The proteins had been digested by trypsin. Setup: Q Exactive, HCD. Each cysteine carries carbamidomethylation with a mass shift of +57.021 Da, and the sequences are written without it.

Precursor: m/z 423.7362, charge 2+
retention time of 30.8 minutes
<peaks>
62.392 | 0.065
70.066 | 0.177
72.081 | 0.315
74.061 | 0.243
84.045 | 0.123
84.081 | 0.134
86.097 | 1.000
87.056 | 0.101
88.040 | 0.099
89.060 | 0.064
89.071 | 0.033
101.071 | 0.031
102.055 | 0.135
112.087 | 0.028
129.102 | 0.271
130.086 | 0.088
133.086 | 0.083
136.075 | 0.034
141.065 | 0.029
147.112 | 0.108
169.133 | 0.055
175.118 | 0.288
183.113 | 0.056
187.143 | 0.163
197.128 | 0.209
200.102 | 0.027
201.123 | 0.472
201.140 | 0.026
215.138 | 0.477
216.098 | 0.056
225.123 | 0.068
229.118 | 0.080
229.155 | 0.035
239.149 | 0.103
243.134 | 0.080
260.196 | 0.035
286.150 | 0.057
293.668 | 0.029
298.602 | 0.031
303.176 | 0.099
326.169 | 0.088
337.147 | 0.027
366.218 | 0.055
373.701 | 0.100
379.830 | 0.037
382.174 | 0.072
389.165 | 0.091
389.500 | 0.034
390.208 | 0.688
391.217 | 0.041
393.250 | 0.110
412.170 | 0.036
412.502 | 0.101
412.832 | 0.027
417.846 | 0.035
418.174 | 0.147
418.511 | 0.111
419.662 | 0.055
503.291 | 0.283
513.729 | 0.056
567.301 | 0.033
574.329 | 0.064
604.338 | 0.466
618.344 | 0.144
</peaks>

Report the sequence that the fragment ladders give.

The precursor, m/z 423.7362 with charge state 2+, has neutral mass 845.458 Da.

From a start of water plus a proton (19.018), the y ions read from the C-terminal end:
y1 175.118: +156.100 = R
y2 303.176: +128.058 = Q
y3 390.208: +87.032 = S
y4 503.291: +113.083 = L/I
y5 604.338: +101.047 = T
From the last y ion to the whole peptide (MH+): 242.13 = a gap that could be E + L/I, or K + N

Result: {242.13}TLSQR, incomplete where a mass is shown. Each L may be isoleucine.

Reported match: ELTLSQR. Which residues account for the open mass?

Gap 242.13 -> EL (242.127)
Its calculated mass is 845.461 Da, and the precursor gives 845.458.

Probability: 98%
Peak labels:
- immonium T, 74.061
- immonium E-H2O, 84.045
- immonium L/I, 86.097
- immonium Q, 101.071
- a1+, 102.055
- immonium R-NH3, 112.087
- y1+, 175.118
- int(LS-H2O), 183.113
- int(LS), 201.123
- a2+, 215.138
- int(SQ), 216.098
- b2-H2O+, 225.123
- b2+, 243.134
- y2-NH3+, 286.150
- y5-H2O++, 293.668
- y2+, 303.176
- b3-H2O+, 326.169
- y3+, 390.208
- y4+, 503.291
- y5+, 604.338